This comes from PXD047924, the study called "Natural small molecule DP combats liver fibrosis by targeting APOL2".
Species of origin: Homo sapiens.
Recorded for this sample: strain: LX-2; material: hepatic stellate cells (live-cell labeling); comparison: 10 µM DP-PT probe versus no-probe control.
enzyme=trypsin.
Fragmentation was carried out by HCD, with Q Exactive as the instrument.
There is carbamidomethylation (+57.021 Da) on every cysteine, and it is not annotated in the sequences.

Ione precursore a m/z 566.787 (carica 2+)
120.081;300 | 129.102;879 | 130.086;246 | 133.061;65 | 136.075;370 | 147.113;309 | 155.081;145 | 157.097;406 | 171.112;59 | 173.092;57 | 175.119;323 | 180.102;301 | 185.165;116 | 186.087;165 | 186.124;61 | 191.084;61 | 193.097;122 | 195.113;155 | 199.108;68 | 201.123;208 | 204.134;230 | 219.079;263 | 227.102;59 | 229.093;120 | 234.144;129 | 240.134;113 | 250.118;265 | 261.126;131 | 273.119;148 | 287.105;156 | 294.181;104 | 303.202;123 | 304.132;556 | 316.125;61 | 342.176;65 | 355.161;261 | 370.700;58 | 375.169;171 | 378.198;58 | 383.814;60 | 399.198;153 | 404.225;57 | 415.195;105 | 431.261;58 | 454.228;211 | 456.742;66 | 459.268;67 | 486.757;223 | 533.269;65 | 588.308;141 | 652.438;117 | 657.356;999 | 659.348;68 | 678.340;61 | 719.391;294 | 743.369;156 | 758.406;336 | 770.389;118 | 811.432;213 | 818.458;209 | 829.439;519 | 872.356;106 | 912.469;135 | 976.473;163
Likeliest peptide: [Carbamyl]-IM[Oxidation]ATPEQVGK (highly likely)
Formula: C47H81N13O17S | Monoisotopic mass: 1131.5594 Da | Explained intensity: 54% | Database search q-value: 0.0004 | Protein's organism: Homo sapiens
Labelled peaks: 129.10 a_1; 130.09 y_1-NH3; 147.11 y_1; 155.08 int AT-H2O; 157.10 b_1; 171.11 int TP-CO; 173.09 int AT; 186.12 y_2-H2O; 191.08 int M[Oxidation]A-CO; 199.11 int TP; 204.13 y_2; 219.08 int M[Oxidation]A; 227.10 int PE; 240.13 b_2-CH4SO; 303.20 y_3; 304.13 b_2; 355.16 int PEQ; 370.70 y_7-H2O++; 375.17 b_3; 431.26 y_4; 454.23 int PEQV; 657.36 y_6; 758.41 y_7; 811.43 y_8-H2O; 829.44 y_8; 976.47 y_9